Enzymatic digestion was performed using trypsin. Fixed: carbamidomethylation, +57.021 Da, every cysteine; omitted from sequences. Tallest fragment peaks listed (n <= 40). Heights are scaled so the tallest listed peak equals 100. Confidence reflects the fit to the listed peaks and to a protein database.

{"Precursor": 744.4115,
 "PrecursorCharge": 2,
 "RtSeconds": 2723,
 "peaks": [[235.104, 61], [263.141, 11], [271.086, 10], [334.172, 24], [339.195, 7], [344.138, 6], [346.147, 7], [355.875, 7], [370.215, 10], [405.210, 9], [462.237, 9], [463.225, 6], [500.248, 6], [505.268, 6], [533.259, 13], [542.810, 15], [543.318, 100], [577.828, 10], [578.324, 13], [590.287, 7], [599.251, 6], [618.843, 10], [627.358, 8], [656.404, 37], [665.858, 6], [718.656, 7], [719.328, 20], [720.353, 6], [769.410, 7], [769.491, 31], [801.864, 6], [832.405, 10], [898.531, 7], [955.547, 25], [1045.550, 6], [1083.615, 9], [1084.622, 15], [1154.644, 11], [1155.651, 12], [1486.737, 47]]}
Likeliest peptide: none found
Measured neutral mass: 1486.808 Da